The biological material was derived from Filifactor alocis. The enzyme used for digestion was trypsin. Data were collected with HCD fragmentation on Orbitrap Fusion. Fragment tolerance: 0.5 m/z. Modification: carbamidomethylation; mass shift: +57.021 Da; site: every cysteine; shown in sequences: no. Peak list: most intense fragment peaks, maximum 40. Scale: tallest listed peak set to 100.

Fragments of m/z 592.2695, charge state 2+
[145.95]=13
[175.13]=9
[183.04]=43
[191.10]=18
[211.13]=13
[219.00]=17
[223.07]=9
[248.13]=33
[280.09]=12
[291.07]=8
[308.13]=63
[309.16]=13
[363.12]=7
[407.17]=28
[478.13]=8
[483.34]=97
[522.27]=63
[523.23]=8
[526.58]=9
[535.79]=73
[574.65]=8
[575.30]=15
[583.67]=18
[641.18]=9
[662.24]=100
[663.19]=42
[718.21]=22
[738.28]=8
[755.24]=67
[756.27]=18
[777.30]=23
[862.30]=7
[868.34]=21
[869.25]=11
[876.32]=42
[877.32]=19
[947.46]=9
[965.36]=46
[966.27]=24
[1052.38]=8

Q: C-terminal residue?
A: Lysine [K].

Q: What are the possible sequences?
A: MSPINYDDTK
Assignment confidence: confident
Not ruled out: nothing close

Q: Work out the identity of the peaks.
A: 191.10 a2, 219.00 b2, 248.13 y2, 363.12 y3, 478.13 y4, 483.34 y8^2, 641.18 y5, 738.28 y6-17, 755.24 y6, 756.27 y6 M+1, 868.34 y7, 869.25 y7 M+1, 947.46 y8-18, 965.36 y8, 966.27 y8 M+1, 1052.38 y9